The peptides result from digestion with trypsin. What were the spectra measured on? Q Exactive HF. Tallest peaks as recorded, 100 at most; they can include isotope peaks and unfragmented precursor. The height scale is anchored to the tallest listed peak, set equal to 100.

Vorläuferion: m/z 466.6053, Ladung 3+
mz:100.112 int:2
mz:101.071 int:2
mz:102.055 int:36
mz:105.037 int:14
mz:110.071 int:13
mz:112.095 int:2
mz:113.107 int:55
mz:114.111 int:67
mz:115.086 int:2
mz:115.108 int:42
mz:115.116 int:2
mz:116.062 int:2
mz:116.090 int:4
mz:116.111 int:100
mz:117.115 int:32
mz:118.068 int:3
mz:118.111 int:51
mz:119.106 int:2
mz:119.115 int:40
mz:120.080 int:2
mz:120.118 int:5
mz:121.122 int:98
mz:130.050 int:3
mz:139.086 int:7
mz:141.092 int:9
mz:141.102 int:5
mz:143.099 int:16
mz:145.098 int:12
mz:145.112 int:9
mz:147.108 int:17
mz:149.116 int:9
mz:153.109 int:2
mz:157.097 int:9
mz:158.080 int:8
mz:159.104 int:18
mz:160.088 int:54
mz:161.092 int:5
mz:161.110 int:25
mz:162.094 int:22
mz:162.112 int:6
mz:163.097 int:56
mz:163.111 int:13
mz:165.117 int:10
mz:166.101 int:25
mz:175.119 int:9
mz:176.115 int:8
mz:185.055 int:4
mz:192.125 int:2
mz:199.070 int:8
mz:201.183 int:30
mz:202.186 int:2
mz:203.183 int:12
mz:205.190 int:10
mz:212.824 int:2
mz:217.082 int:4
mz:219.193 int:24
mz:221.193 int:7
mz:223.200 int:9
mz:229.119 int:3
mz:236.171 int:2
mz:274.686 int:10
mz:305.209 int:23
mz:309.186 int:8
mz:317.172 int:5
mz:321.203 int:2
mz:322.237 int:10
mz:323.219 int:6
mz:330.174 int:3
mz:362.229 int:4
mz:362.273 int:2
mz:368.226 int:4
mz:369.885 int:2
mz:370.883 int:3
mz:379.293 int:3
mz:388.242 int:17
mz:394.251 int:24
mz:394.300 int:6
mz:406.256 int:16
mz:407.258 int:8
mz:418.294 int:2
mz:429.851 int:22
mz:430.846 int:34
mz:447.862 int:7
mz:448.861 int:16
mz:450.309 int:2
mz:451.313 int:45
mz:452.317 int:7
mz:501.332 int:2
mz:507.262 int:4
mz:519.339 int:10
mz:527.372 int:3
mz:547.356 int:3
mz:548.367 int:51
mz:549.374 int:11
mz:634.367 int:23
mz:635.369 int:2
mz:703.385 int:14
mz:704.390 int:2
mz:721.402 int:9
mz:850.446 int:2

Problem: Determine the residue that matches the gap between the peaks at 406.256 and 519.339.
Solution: Gap of 113.083 observed, consistent with residue mass 113.084 for leucine or isoleucine (L/I).

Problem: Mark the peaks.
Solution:
y1: 451.313
y2: 548.367
y2++: 274.686
b1: 406.256
b2: 519.339
b3: 634.367
b4: 721.402
b5: 850.446
b2-H2O: 501.332
b4-H2O: 703.385
immonium E: 102.055
intact tag: 305.209
reporter: 113.107
reporter: 114.111
reporter: 115.108
reporter: 115.116
reporter: 116.111
reporter: 117.115
reporter: 118.111
reporter: 119.106
reporter: 119.115
reporter: 120.118
reporter: 121.122
b1 isotope: 407.258
y1 isotope: 452.317
y2 isotope: 549.374
b3 isotope: 635.369
b4-H2O isotope: 704.390

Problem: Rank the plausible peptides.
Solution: [+304.2054]-TLDSEPK[+304.2054]
Assignment confidence: 0.99

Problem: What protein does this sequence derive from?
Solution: Glutamine synthetase (A0A3Q1GJT8), residues 46 to 52 (not unique: other genes encoding it, 1).

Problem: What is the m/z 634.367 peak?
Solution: m/z 634.367 is due to b3, that is, the first 3 residues (TLD), charge 1+.

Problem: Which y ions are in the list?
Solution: y1 and y2.

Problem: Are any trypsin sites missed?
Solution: Zero missed sites.